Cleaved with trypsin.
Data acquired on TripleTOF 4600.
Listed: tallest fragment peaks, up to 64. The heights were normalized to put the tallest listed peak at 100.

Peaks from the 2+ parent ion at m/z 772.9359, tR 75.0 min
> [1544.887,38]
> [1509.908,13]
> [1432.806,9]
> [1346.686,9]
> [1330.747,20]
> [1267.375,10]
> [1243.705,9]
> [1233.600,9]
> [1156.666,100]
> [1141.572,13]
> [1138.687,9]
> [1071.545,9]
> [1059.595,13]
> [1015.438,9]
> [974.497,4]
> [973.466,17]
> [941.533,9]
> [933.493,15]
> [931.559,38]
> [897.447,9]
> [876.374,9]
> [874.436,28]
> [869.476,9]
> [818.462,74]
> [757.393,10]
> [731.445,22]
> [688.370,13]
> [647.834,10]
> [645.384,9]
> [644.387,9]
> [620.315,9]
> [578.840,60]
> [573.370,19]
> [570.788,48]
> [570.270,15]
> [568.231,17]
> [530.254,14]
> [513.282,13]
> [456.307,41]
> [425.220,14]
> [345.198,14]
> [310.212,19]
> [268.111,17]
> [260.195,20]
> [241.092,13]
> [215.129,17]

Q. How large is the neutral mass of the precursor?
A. Subtract 1.00728 from the m/z and multiply the result by 2: 1543.857 Da.

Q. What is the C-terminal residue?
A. K = lysine.

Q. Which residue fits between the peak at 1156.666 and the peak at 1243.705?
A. The peaks are 87.039 apart, matching serine (S) with residue mass 87.032.

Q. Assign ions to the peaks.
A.
  1156.67 y11
  818.46 y8
  578.84 y11++
  931.56 y9
  731.45 y7
  260.20 y2
  1330.75 y13
  1059.60 y10
  1243.71 y12
  644.39 y6
  1071.55 b11-H2O

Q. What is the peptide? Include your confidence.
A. LTSSPQISSTSPVIK
Est. probability: 90%
Alternative assignments: LTSSPQISSTSPVLK [5%]
Leucine and isoleucine cannot be told apart here.

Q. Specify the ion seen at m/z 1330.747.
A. m/z 1330.747 is due to y13, that is, the last 13 residues (SSPQISSTSPVIK), charge 1+.

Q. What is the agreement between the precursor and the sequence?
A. Calculated m/z: 772.9301; error: +7.4 ppm.

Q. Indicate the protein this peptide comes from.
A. Ubinuclein-2 (ubn2.L, A0A974D4G4), residues 943 to 957 (other genes whose proteins hold it: 1).

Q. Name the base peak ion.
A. The peak at m/z 1156.666 is assigned to y11, which represents the last 11 residues (PQISSTSPVIK), charge 1+.